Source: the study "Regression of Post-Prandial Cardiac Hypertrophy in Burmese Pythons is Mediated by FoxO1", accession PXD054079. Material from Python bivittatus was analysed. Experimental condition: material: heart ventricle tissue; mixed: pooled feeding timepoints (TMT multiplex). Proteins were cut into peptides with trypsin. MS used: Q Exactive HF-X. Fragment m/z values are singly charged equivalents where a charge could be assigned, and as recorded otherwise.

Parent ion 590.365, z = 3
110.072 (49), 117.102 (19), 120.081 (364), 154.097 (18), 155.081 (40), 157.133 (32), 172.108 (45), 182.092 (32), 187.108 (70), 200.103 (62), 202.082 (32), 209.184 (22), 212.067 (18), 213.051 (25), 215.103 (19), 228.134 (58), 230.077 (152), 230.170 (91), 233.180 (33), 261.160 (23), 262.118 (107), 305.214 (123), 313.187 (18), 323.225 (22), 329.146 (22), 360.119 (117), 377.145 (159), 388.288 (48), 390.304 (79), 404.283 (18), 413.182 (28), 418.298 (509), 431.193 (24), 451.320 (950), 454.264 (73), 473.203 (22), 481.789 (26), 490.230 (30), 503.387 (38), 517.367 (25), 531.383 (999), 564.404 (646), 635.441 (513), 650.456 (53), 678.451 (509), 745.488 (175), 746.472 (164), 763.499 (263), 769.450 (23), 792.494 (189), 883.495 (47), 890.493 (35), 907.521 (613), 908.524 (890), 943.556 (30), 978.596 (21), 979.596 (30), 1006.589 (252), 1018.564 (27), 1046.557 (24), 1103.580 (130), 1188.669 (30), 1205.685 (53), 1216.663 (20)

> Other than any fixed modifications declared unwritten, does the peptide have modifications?
Reportable modification: yes; a TMTpro tag on the N-terminus and a TMTpro tag on K10.

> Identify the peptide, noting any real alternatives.
[TMTpro]-LLFNDVQALK[TMTpro] 0.99

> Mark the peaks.
120.081 is immonium F, 172.108 is int QA-CO, 187.108 is int DV-CO, 200.103 is int QA, 202.082 is int ND-CO, 215.103 is int DV, 228.134 is int VQ, 230.077 is int ND, 261.160 is int LF, 262.118 is int FN, 305.214 is tag ion, 313.187 is int QAL, 329.146 is int NDV, 377.145 is int FND, 390.304 is a1, 418.298 is b1, 451.320 is y1, 490.230 is int LFND, 503.387 is a2, 531.383 is b2, 564.404 is y2, 635.441 is y3, 650.456 is a3, 678.451 is b3, 745.488 is y4-H2O, 746.472 is y4-NH3, 763.499 is y4, 792.494 is b4, 890.493 is b5-NH3, 907.521 is b5, 978.596 is a6, 1006.589 is b6, 1188.669 is b8-NH3, 1205.685 is b8